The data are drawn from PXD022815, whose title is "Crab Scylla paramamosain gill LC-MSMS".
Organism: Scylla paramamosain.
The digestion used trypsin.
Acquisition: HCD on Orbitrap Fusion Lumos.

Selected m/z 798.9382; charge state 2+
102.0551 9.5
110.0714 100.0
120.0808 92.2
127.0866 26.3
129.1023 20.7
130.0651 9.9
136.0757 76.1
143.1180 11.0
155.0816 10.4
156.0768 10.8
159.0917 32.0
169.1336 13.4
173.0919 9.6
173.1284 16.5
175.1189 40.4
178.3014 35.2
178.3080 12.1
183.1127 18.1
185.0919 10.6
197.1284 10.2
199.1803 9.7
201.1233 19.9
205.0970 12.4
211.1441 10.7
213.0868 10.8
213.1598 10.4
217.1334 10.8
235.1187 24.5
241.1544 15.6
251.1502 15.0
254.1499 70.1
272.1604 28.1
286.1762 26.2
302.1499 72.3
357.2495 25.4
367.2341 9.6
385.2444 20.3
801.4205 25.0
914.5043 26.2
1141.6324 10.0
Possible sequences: {"[+27.9949]-VLSQNIIGQVGEVGR": "40%"}
Neutral mass: 1595.862 Da
Fragment assignments: 175.1189 -> y1 +R, 801.4205 -> y8, 914.5043 -> y9 +I, 1141.6324 -> y11 +NI, 241.1544 -> b2 +[+27.9949]-VL, 213.1598 -> a2, 102.0551 -> E immonium